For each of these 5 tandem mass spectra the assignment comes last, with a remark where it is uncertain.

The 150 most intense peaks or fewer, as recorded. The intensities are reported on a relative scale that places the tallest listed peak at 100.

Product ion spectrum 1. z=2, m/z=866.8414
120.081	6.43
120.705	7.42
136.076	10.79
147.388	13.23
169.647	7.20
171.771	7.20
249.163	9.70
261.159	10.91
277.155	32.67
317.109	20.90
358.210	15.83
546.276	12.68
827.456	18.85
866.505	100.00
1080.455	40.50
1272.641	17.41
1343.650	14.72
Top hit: [Acetyl]-MSNDYGFNSDDSPNK
How sure: 60%
Ions assigned:
mz,ion
261.159,y2
358.210,y3
1080.455,y10
317.109,internal-SND
120.081,Imm-F
136.076,Imm-Y

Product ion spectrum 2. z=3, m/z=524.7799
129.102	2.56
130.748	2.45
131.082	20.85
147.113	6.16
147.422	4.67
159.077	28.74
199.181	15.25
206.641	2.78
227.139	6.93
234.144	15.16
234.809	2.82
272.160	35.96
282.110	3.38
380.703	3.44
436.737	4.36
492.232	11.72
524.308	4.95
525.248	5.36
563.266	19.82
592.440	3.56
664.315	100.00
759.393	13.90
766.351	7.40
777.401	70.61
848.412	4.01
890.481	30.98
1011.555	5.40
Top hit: unknown

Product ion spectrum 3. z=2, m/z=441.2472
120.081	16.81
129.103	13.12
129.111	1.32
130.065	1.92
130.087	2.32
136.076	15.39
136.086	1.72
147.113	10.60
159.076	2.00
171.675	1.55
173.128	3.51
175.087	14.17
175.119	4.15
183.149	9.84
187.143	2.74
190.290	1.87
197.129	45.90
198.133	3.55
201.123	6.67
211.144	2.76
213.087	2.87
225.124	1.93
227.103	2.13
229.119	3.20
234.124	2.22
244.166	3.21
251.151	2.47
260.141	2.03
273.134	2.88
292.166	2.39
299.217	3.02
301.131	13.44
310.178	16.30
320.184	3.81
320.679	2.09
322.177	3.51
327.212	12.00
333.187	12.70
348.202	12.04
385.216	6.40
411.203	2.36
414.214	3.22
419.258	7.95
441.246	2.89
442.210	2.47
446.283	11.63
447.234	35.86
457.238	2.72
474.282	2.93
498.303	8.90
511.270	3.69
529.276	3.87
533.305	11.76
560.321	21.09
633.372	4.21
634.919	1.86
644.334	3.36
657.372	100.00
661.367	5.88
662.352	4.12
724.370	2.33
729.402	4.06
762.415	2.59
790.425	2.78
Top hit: [Gln->pyro-Glu]-QLPLHYK
How sure: 75%
Ions assigned:
mz,ion
147.113,y1
310.178,y2
447.234,y3
560.321,y4
657.372,y5
225.124,b2
322.177,b3
129.103,y1-H2O
130.087,y1-NH3
292.166,y2-H2O
320.679,y5-NH3²⁺
197.129,a2
441.246,prec²⁺
183.149,internal-LP-CO
211.144,internal-LP
251.151,internal-LH
273.134,internal-HY-CO
301.131,internal-HY
348.202,internal-PLH
414.214,internal-LHY
511.270,internal-PLHY
136.076,Imm-Y
198.133,a2 13C

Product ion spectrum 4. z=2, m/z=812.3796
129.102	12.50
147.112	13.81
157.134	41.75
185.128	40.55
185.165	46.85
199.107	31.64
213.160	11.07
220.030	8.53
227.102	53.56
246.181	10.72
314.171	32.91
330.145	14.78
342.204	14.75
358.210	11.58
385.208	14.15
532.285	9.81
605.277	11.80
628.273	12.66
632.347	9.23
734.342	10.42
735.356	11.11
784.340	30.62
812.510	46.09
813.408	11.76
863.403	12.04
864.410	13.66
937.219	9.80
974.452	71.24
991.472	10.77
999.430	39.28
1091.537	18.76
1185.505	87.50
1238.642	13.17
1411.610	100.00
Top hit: unidentified

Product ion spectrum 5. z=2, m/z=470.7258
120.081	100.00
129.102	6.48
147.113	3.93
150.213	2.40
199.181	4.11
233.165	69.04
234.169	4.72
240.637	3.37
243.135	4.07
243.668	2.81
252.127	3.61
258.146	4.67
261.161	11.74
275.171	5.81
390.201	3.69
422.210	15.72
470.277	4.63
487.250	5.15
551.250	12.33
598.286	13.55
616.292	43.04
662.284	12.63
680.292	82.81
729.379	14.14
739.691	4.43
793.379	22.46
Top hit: FLEEM[Oxidation]QK
How sure: 98%
Ions assigned:
mz,ion
147.113,y1
275.171,y2
422.210,y3
551.250,y4
680.292,y5
793.379,y6
261.161,b2
390.201,b3
129.102,y1-H2O
258.146,y2-NH3
487.250,y4-CH4SO
616.292,y5-CH4SO
662.284,y5-H2O
729.379,y6-CH4SO
233.165,a2
243.135,internal-LE
120.081,Imm-F
234.169,a2 13C

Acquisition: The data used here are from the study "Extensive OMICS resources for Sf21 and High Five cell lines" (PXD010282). Species listed for the study: Spodoptera frugiperda and Trichoplusia ni. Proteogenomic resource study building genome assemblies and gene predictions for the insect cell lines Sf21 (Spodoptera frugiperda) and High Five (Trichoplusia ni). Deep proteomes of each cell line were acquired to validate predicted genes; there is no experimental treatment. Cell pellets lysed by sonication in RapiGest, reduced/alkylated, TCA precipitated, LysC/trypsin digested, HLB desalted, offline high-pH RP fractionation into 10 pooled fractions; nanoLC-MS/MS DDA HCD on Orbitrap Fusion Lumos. Peptides were generated by digestion with trypsin. Charge deconvolution was applied to those fragments whose charge was readable.